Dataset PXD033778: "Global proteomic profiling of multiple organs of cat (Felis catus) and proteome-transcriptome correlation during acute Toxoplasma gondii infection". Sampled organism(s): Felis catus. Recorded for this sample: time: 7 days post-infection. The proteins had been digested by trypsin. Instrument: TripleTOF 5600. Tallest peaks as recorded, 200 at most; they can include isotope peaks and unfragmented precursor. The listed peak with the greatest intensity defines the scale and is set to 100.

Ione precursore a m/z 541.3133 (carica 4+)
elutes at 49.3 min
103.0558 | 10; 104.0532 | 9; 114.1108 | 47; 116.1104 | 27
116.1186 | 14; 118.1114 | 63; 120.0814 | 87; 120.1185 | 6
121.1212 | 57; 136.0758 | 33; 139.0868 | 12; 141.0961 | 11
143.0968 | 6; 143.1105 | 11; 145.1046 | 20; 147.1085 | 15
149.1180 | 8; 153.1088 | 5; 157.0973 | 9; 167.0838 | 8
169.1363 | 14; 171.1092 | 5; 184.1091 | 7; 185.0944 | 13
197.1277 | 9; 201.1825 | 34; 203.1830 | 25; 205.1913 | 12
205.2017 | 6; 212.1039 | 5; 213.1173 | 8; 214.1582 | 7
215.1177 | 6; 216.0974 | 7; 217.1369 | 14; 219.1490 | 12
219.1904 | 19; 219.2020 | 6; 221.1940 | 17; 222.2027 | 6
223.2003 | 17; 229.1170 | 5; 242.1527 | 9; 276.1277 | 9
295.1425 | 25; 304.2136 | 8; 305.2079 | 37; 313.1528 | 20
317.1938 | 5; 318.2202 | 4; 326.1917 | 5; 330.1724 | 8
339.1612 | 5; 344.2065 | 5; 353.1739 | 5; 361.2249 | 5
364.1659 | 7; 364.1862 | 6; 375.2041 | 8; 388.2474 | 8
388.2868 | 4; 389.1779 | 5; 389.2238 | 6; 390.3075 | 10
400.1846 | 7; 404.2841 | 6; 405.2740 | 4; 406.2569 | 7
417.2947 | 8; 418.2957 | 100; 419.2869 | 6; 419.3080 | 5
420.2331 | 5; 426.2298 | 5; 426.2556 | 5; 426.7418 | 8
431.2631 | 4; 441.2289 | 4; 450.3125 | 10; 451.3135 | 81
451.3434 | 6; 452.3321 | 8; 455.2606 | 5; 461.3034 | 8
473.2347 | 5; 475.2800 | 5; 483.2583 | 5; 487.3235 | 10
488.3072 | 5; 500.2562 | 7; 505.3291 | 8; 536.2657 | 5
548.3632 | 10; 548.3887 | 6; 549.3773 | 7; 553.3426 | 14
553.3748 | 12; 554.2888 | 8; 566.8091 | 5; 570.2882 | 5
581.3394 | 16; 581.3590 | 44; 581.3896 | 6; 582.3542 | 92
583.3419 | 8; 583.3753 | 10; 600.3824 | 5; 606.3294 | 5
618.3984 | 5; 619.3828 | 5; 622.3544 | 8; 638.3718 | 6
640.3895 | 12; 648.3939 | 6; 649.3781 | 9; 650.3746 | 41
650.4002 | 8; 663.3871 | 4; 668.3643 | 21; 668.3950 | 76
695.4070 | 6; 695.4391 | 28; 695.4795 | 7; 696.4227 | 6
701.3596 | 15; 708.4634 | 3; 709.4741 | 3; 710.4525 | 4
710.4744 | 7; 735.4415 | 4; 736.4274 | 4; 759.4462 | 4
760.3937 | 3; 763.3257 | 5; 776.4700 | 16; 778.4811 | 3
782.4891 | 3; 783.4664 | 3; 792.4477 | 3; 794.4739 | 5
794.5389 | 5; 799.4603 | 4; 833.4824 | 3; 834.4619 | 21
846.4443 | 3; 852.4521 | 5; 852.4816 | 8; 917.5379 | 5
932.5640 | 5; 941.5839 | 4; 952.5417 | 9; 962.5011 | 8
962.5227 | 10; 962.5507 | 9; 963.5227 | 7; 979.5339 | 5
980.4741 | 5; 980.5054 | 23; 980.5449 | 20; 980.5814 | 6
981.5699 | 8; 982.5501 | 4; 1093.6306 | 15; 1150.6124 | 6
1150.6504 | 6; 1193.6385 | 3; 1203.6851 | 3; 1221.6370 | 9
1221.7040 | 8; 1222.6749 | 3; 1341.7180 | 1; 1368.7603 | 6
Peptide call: (+304.21)-LYSPSQIGAFVLMK(+304.21) (confidence 99%)
Calculated monoisotopic mass: 2161.2431 Da
Precursor error: -8.8 ppm
Share of listed intensity explained: 48%
Cleavages seen: 12 of 13
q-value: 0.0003
Taxon: Felis catus
Neutral mass: 2161.224 Da
Order not fixed by the main ion series: P4-S5
Ion assignments: y1 at 451.3135 | y2 at 582.3542 | y3 at 695.4391 | y5 at 941.5839 | b1 at 418.2957 | b2 at 581.3590 | b3 at 668.3950 | b5 at 852.4816 | b6 at 980.5449 | b7 at 1093.6306 | b8 at 1150.6504 | b9 at 1221.7040 | b10 at 1368.7603 | y8-17^2+ at 583.3419 | b3-18 at 650.3746 | b5-18 at 834.4619 | b6-18 at 962.5227 | b9-18 at 1203.6851 | a1 at 390.3075 | a2 at 553.3748 | a3 at 640.3895 | a6 at 952.5417 | internal-SP-28 at 157.0973 | internal-SP-18 at 167.0838 | internal-SP at 185.0944 | internal-QI-28 at 214.1582 | internal-SQ at 216.0974 | internal-QI at 242.1527 | internal-PSQ-18 at 295.1425 | internal-PSQ at 313.1528 | internal-GAFV at 375.2041 | internal-SPSQ at 400.1846 | internal-PSQIG at 483.2583 | immonium M at 104.0532 | immonium Y at 136.0758 | reporter at 114.1108 | reporter at 116.1104 | reporter at 116.1186 | reporter at 118.1114 | reporter at 120.1185 | reporter at 121.1212 | b6-18 isotope at 963.5227